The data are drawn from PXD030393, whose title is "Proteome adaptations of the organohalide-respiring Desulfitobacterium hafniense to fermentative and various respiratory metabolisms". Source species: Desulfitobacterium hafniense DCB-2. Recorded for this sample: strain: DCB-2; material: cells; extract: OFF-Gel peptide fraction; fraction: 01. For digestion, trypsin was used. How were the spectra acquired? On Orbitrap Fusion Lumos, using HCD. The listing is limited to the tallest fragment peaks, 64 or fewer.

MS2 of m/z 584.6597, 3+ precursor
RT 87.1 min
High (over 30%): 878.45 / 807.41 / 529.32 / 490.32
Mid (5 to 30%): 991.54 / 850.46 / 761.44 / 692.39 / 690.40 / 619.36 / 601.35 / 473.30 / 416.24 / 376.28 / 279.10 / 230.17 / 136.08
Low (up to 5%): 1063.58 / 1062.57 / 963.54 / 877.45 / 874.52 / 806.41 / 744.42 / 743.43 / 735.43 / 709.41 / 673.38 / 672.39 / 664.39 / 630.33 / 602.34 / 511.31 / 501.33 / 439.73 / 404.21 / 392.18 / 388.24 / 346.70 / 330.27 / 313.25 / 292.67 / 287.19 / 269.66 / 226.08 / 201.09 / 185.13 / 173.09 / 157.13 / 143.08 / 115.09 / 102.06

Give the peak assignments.
y1 376.28
y2 490.32
y3 619.36
y4 690.40
y5 761.44
y6 874.52
b1 287.19
b2 416.24
b3 529.32
b4 692.39
b5 807.41
b6 878.45
b7 991.54
b8 1062.57
y2-NH3 473.30
y3-H2O 601.35
y3-NH3 602.34
y4-H2O 672.39
y4-NH3 673.38
y5-H2O 743.43
y5-NH3 744.42
b3-H2O 511.31
a2 388.24
a3 501.33
a4 664.39
a6 850.46
a7 963.54
internal-AA-CO 115.09
internal-AA 143.08
internal-AI-CO 157.13
internal-AE-CO 173.09
internal-AI 185.13
internal-AE 201.09
internal-YD 279.10
internal-IYD 392.18
imm(E) 102.06
imm(Y) 136.08
tag ion 230.17
b8+i 1063.58

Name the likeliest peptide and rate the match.
(tmt)-GEIYDAIAAENK(tmt), probability 99%

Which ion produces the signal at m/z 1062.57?
What appears at m/z 1062.57 is b8, namely the first 8 residues (GEIYDAIA), charge 1+.

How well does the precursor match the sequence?
By calculation the m/z is 584.6575, which means an error of +3.7 ppm.

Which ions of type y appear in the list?
y1, y2, y3, y4, y5 and y6.

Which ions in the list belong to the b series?
b1, b2, b3, b4, b5, b6, b7 and b8.